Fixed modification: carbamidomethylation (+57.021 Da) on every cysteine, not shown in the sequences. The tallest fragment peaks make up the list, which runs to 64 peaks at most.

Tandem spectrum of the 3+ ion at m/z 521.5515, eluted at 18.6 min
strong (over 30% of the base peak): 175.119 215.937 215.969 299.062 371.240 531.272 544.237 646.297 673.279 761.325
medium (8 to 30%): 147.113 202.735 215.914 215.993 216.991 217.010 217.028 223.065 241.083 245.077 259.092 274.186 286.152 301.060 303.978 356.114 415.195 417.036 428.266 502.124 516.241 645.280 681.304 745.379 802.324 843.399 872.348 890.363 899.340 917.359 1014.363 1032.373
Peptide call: REEEEEDDCPVR (99%)
Modified residues: only the fixed ones
Calculated monoisotopic mass: 1561.6315 Da
Error: +0.8 ppm
Backbone bonds with an ion: 10 of 11
Protein match: CCDC117 protein (CCDC117, A7Z058)
Location: 72-83
Measured neutral mass: 1561.633 Da
Fragment matches: y1 175.119, int. EE-H2O 241.083, int. ED 245.077, int. EE 259.092, y2 274.186, b2 286.152, y3 371.240, b3 415.195, a4 516.241, y4 531.272, b4 544.237, a5 645.280, y5 646.297, b5 673.279, y6 761.325, b6 802.324, y7-H2O 872.348, y7 890.363, b7-H2O 899.340, b7 917.359, b8-H2O 1014.363, b8 1032.373

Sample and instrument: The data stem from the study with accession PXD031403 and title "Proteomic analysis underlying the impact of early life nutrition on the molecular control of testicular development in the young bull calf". The sample under study is from Bos taurus. Sample details: material: testes parenchyma. Proteins were cut into peptides with trypsin. The mass spectrometer used was Q Exactive, with HCD as the fragmentation method.